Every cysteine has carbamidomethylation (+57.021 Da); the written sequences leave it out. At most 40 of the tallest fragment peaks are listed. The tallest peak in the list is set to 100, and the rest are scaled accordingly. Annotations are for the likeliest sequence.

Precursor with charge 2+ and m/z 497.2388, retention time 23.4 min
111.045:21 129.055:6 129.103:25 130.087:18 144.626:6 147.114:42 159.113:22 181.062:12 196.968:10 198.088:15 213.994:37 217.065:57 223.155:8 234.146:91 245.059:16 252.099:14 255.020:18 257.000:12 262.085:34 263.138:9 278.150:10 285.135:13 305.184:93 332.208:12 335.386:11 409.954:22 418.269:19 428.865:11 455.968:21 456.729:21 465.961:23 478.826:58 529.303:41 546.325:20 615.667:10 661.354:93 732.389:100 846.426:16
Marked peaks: y1-H2O 129.10, y1-NH3 130.09, y1 147.11, b2-CH4SO 198.09, y2 234.15, b2-NH3 245.06, b2 262.09, y3 305.18, y4 418.27, y5-NH3 529.30, y5 546.33, y6 661.35, y7 732.39, y8 846.43
Sequences that fit: {"M[Oxidation]NADQLASK": "99%"}
PTMs: oxidation on M1
Monoisotopic mass: 992.4597 Da
Backbone bonds with an ion: 8 of 8
Source protein: ATPase GET3 (GET3, O43681)
Residues: 213-221
Organism: Homo sapiens
Neutral mass: 992.463 Da
Residues whose order the peaks leave open: none

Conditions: Species: Homo sapiens. Ion dissociation was performed by HCD.